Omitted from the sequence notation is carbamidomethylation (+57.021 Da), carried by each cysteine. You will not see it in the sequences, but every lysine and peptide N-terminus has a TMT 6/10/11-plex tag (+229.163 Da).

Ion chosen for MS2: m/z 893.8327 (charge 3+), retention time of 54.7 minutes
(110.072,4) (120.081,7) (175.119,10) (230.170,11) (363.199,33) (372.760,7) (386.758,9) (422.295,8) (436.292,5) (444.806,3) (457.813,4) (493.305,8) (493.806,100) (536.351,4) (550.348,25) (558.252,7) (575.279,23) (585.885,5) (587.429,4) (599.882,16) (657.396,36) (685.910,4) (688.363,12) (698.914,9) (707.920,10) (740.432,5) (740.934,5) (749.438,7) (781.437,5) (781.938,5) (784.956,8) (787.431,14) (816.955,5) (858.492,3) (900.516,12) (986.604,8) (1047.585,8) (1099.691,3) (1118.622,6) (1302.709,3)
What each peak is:
120.081 imm(F)
175.119 y1
230.170 intact tag
363.199 y3
386.758 b3^2
436.292 b4^2
493.806 b5^2
550.348 b6^2
558.252 y5-NH3
575.279 y5
587.429 b1
599.882 b7^2
657.396 b8^2
688.363 y6
698.914 b9-H2O^2
707.920 b9^2
781.437 b10^2
781.938 b10^2 iso1
787.431 y7
816.955 b11^2
900.516 y8
986.604 b5
1047.585 y9
1099.691 b6
1118.622 y10
1302.709 y12-CH4SO
Leading candidate: KGQVDLVDTM(+15.99)AFLVIPN(+0.98)STR (confidence 98%)
Calculated mass: 2678.4719 Da; Precursor error: +1.6 ppm; Explained intensity: 84%; Backbone bonds with an ion: 16 of 19; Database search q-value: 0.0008; Protein's organism: Mus musculus; Precursor neutral mass: 2678.476 Da

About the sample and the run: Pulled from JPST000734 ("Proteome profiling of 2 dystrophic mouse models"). The sample originates from Mus musculus. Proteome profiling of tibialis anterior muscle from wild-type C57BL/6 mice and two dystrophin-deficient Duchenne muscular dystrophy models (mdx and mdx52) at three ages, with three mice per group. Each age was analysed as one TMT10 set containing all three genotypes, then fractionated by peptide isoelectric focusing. Sample details: strain: C57BL/6 background; material: tibialis anterior muscle; health: mixed: healthy and Duchenne muscular dystrophy models; multiplexed genotypes: wild type, mdx, mdx52 (3 mice each); fraction: IEF fraction 40. The sample was digested using trypsin. Fragmentation by HCD; spectra measured on Q Exactive.